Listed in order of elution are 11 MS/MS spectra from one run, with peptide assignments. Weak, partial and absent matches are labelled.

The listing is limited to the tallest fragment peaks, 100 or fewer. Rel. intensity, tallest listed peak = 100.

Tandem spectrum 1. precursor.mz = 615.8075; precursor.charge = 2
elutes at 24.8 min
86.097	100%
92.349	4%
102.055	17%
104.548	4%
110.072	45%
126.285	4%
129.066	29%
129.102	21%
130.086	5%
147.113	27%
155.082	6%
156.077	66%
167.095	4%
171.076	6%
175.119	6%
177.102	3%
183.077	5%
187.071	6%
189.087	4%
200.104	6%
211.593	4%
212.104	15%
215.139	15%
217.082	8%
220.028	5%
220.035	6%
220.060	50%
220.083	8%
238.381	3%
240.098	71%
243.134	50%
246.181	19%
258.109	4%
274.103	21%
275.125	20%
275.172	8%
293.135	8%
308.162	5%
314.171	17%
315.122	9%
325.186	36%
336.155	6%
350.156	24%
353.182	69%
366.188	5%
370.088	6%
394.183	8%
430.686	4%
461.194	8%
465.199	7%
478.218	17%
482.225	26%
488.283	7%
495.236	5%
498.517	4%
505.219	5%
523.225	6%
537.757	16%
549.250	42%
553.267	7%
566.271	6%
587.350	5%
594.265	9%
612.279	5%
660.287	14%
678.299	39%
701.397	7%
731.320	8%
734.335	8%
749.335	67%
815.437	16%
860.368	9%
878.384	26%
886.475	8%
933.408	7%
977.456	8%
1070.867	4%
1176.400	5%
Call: no reliable match

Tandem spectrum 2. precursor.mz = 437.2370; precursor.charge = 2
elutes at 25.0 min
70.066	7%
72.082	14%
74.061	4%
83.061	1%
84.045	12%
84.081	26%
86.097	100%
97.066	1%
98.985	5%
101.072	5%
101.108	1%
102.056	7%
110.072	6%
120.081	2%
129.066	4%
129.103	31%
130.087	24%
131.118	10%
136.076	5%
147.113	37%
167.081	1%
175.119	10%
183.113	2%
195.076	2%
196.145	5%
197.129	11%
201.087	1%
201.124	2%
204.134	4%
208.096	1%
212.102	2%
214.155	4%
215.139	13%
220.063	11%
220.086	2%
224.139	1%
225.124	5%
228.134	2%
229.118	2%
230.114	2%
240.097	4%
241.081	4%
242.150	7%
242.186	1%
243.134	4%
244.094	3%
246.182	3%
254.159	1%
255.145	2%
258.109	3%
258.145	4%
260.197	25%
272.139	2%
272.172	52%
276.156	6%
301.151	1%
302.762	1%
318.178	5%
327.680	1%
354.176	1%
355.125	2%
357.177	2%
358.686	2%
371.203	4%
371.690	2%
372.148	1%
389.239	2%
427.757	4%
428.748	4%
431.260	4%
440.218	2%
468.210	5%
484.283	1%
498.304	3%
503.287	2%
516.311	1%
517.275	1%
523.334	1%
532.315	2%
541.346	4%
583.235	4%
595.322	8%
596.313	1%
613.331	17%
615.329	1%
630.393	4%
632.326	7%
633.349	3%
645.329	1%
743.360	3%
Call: LQENIEK 70%; else QLENLEK 10%
What each peak is (best match): imm(E-H2O) (84.045), imm(K-NH3) (84.081), imm(L/I) (86.097), imm(Q) (101.072), imm(K) (101.108), imm(E) (102.056), y1-H2O+ (129.103), y1-NH3+ (130.087), y1+ (147.113), a2+ (214.155), b2-H2O+ (224.139), b2-NH3+ (225.124), b2+ (242.150), y2-H2O+ (258.145), y2+ (276.156), internal-ENI (357.177), y6-H2O++ (371.690), y3+ (389.239), b4-NH3+ (468.210), y4+ (503.287), y5+ (632.326), y6-NH3+ (743.360)

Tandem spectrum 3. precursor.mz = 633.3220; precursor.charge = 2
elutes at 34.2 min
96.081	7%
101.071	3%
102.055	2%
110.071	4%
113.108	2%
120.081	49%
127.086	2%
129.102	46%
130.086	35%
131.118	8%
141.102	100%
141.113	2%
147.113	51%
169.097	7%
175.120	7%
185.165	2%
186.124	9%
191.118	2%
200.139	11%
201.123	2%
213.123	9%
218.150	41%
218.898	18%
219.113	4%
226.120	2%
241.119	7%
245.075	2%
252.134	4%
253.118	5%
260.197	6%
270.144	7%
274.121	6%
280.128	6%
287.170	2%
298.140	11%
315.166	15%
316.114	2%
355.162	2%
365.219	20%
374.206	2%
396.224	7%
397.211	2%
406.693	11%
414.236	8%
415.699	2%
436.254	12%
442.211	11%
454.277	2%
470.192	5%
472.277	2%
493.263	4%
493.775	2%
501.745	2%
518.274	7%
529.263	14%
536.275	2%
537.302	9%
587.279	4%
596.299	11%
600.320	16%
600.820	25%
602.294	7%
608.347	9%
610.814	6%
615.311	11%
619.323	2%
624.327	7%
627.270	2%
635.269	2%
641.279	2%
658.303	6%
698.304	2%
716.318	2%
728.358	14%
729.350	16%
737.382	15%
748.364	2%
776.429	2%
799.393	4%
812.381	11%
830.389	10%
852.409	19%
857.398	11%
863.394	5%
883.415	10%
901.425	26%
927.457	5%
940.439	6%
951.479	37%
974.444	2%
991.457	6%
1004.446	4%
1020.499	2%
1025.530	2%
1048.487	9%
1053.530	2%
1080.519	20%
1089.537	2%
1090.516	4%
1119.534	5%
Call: INSVEGQDYLK 50%
What each peak is: imm(Q) (101.071), imm(E) (102.055), y1-H2O+ (129.102), y1-NH3+ (130.086), y1+ (147.113), a2+ (200.139), y2+ (260.197), a3+ (287.170), b3-NH3+ (298.140), b3+ (315.166), b4-H2O+ (396.224), b4-NH3+ (397.211), b4+ (414.236), b7+ (728.358), y7+ (852.409), y8+ (951.479), y9-H2O+ (1020.499), b10+ (1119.534)

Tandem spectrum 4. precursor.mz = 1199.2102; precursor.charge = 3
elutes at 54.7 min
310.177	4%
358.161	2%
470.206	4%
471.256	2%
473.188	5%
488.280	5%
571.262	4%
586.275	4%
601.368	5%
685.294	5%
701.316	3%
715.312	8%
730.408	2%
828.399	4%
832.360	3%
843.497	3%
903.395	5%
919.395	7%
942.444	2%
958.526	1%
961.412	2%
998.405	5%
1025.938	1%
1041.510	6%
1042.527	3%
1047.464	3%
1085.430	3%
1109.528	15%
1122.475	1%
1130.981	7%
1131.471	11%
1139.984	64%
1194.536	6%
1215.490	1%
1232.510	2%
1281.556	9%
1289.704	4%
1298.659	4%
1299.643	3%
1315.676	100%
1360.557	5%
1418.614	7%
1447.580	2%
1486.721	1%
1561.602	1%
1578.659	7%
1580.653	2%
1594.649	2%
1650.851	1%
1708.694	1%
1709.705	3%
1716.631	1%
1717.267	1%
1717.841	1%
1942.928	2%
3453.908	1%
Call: no confident match

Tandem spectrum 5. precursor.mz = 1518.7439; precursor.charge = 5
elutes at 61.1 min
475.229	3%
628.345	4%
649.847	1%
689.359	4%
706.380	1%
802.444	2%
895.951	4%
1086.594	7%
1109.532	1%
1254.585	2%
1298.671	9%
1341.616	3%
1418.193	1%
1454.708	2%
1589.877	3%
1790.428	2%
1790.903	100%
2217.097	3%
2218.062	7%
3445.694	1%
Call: no confident match

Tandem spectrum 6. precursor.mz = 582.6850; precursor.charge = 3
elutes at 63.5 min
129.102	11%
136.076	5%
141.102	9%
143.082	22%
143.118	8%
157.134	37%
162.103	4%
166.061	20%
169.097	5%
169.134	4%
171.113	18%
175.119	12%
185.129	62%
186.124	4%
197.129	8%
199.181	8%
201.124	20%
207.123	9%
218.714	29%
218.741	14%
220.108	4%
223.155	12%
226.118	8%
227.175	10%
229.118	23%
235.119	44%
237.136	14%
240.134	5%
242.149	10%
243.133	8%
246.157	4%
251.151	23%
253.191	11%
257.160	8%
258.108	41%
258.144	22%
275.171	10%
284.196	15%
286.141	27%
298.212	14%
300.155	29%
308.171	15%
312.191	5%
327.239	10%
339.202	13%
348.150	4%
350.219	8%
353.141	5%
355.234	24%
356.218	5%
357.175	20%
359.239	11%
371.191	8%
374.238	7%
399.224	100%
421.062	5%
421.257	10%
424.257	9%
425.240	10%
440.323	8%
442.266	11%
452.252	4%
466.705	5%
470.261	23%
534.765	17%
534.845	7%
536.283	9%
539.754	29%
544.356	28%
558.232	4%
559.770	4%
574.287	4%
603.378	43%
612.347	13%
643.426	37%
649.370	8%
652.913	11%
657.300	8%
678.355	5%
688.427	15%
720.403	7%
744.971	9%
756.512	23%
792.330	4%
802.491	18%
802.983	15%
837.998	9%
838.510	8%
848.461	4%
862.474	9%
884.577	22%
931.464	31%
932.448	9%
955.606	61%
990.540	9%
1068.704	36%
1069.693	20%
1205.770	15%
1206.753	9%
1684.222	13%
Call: not identified

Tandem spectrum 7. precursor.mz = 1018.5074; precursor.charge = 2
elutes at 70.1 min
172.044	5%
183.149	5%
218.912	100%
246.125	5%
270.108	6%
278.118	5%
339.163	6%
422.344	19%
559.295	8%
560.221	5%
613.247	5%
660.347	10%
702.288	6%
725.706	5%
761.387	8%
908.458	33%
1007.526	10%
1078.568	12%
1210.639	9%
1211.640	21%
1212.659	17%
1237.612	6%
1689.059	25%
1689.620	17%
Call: no reliable match

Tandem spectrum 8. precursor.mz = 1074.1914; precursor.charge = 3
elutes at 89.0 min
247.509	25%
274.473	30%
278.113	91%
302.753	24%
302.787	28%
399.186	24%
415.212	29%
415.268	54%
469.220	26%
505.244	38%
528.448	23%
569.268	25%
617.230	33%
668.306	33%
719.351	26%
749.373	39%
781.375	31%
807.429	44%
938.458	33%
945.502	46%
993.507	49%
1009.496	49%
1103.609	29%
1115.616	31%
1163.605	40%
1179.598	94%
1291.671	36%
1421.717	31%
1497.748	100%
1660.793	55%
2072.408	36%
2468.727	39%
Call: not identified

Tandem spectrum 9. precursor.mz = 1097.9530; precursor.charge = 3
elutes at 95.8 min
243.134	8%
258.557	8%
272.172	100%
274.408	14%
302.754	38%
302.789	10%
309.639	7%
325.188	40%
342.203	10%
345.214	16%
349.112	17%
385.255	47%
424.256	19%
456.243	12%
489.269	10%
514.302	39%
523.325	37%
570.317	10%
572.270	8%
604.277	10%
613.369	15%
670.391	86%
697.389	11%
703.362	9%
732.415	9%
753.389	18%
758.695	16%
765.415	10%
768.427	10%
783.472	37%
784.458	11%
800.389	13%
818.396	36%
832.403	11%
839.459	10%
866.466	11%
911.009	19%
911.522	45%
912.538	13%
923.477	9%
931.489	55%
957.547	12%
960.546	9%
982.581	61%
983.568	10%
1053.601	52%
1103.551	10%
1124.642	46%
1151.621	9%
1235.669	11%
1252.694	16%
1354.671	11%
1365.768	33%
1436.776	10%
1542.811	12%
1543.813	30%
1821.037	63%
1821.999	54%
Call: no peptide assigned

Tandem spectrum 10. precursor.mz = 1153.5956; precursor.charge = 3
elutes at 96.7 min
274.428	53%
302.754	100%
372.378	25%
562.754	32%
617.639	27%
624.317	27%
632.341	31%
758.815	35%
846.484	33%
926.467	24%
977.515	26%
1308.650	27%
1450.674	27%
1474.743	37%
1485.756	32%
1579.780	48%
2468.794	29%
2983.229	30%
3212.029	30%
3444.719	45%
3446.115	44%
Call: not identified

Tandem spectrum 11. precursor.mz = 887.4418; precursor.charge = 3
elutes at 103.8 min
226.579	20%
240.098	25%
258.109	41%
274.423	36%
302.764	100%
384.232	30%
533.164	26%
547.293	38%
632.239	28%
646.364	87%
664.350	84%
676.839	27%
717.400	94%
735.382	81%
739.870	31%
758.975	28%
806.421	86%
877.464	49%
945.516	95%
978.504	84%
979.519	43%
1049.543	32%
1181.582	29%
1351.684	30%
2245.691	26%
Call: unknown

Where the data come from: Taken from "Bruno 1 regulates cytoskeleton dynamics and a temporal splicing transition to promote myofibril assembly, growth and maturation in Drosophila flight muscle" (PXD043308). Source species: Drosophila melanogaster. Sample conditions: material: flight muscle. The protein sample was treated with trypsin for digestion. Instrument = Q Exactive HF; fragmentation = HCD.